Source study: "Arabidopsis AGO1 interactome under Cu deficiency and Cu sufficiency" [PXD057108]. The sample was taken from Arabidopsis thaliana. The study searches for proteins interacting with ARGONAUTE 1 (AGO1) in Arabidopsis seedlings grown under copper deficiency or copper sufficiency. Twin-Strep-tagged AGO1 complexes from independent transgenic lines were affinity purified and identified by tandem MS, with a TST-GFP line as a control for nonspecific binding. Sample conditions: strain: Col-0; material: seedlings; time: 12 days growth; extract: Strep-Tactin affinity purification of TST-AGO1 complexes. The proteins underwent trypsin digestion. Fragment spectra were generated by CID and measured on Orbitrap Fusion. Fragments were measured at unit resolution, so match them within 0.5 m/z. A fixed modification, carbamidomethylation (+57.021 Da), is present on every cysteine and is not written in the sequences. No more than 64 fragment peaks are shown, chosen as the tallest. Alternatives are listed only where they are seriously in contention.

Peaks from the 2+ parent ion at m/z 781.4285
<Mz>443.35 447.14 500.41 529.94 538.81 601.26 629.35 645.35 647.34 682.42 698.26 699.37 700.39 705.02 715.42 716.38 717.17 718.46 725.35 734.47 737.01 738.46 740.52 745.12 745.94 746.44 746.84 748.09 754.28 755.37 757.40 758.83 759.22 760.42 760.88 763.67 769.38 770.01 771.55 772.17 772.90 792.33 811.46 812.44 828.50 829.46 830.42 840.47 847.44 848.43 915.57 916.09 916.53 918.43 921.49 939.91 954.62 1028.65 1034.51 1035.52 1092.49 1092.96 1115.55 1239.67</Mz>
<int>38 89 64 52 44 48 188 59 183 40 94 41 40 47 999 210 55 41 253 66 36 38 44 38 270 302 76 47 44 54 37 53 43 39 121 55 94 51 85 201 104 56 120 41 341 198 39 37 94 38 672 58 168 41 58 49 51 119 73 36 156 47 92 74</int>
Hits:
1. VFAESISLPDGTVVK (probable, 90%)
Mods: none
Measured neutral mass: 1560.842 Da
Peak labels: 715.42 -> y7; 915.57 -> y9; 828.50 -> y8; 629.35 -> b6-H2O; 647.34 -> b6; 811.46 -> y8-NH3; 1028.65 -> y10; 847.44 -> b8; 1115.55 -> y11; 447.14 -> b4; 734.47 -> b7; 601.26 -> y6-NH3; 812.44 -> y8-NH3 isotope; 848.43 -> b8 isotope